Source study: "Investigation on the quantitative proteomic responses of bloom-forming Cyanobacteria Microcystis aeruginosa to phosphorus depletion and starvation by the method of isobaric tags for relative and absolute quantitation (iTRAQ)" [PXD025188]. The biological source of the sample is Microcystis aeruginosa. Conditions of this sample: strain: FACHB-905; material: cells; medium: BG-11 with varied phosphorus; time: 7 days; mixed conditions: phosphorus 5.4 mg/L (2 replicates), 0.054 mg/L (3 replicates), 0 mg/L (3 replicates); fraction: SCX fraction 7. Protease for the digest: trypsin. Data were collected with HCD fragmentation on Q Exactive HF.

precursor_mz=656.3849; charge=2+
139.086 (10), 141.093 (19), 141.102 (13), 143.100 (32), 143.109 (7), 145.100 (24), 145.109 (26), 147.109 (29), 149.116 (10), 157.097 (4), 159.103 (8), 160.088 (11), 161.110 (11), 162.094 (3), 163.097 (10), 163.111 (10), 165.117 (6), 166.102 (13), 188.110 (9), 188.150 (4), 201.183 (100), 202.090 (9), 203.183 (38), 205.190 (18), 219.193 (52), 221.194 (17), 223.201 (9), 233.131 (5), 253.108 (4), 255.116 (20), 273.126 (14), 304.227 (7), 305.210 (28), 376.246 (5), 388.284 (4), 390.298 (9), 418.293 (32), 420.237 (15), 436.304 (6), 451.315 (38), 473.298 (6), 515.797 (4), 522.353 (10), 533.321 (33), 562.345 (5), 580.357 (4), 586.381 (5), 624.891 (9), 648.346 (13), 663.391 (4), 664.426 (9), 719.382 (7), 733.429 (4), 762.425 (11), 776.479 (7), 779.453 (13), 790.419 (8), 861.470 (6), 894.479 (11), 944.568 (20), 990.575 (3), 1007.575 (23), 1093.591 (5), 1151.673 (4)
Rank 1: [iTRAQ8plex]-LN[Deamidated]DAAAK[iTRAQ8plex] [0.99]
Formula: C43[13C]14H98N14[15N]2O18 | Calculated monoisotopic mass: 1310.7655 Da | Error: -7.8 ppm | Intensity explained: 24% | Bond coverage: 6 of 6 | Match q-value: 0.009 | Protein match: Acetyl-coenzyme A synthetase (acsA, B0JJ36) | Protein positions: 182-188 | Species: Microcystis aeruginosa | Order not fixed by the main ion series: none
Ions assigned:
y1	451.32
y2	522.35
y4	664.43
y5	779.45
y6	894.48
b1	418.29
b2	533.32
b3	648.35
b4	719.38
b5	790.42
y5-NH3	762.43
a1	390.30
tag ion	305.21